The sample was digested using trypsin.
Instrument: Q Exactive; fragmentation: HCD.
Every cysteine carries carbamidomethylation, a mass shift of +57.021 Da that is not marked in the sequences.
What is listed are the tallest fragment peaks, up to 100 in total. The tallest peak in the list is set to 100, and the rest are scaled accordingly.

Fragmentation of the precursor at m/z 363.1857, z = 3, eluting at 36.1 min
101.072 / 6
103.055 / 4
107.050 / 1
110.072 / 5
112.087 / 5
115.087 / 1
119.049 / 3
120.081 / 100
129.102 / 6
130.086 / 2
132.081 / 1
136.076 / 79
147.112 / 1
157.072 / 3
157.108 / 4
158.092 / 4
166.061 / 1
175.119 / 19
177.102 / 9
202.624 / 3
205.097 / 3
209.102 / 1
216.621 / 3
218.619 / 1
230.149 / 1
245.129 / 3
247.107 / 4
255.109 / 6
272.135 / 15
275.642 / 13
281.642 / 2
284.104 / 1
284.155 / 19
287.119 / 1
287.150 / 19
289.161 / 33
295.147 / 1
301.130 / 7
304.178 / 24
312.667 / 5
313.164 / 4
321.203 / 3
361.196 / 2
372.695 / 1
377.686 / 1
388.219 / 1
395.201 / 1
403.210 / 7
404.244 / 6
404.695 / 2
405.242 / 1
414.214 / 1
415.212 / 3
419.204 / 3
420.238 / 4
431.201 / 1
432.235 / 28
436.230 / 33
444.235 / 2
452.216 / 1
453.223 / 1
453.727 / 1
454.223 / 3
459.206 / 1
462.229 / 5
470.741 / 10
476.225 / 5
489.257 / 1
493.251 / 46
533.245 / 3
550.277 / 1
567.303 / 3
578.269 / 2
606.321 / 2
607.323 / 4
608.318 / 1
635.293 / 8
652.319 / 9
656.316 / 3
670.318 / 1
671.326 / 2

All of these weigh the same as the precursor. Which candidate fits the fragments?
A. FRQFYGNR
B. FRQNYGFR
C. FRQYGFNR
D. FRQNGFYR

Choose C, FRQYGFNR. Matching the b and y ions to the spectrum gives 7 for A, 6 for B, 11 for C and 6 for D.

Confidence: near certain, 99%
Peak annotations: y(1) (175.119), y(2) (289.161), y(3) (436.230), y(3)^2 (218.619), y(4) (493.251), y(5) (656.316), y(7)^2 (470.741), b(2) (304.178), b(3) (432.235), b(3)^2 (216.621), b(5) (652.319), y(1)-H2O (157.108), y(1)-NH3 (158.092), y(2)-NH3 (272.135), y(3)-NH3 (419.204), y(4)-NH3 (476.225), y(7)-NH3^2 (462.229), b(2)-NH3 (287.150), b(3)-NH3 (415.212), b(4)-NH3 (578.269), b(5)-NH3 (635.293), a(3) (404.244), int(GF-CO) (177.102), int(GF) (205.097), Imm-Q (101.072), Imm-R-NH3 (112.087), Imm-F (120.081), Imm-Y (136.076)